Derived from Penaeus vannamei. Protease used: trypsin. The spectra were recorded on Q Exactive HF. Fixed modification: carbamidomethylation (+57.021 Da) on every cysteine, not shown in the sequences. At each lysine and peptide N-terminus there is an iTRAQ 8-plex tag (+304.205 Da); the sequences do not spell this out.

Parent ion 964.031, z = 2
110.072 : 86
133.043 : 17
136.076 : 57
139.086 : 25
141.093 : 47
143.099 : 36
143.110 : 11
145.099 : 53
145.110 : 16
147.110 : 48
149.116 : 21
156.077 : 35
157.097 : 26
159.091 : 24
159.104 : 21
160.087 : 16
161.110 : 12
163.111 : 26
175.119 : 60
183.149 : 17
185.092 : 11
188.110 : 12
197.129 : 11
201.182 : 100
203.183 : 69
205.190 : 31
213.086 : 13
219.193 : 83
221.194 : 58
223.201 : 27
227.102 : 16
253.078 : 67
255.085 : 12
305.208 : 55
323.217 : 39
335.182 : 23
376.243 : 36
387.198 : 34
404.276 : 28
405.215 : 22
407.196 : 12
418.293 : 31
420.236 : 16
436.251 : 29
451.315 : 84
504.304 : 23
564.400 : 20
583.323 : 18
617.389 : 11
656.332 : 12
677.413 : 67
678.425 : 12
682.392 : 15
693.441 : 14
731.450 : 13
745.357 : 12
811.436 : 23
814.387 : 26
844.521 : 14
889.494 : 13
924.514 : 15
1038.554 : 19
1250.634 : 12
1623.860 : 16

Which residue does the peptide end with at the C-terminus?
Residue: lysine (K).

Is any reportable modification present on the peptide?
No, none.

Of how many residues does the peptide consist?
11 amino acid residues.

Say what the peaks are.
451.315 = y1, 677.413 = y3, 889.494 = y5, 436.251 = b1, 583.323 = b2, 682.392 = b3, 811.436 = b4, 924.514 = b5, 1038.554 = b6, 1250.634 = b8

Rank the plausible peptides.
- MFVELNPDPEK: 0.99